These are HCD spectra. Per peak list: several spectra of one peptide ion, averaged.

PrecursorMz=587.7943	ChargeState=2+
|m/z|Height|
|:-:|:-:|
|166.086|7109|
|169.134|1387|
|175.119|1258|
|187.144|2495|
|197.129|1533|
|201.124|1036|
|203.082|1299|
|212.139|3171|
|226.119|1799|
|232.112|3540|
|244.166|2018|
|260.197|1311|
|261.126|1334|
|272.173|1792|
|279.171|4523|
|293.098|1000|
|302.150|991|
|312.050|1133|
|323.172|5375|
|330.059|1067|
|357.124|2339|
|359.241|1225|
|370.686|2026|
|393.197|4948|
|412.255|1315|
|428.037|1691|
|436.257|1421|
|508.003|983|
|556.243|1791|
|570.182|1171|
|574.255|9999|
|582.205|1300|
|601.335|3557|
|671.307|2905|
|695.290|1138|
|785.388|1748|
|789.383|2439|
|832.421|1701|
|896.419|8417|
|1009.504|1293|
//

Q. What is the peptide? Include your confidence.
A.
#1 VPETM[Oxidation]PPQLF (99%)

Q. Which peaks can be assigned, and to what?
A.
m/z 166.086: y1
m/z 169.134: a2
m/z 197.129: b2
m/z 226.119: internal PQ
m/z 279.171: y2
m/z 323.172: internal PPQ
m/z 436.257: internal PPQL
m/z 556.243: b5-H2O
m/z 574.255: b5
m/z 601.335: y5
m/z 671.307: b6
m/z 832.421: b8-CH4SO
m/z 896.419: b8
m/z 1009.504: b9

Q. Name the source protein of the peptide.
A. NAD(P)H dehydrogenase (quinone) (wrbA, P0A8G6), residues 39 to 48.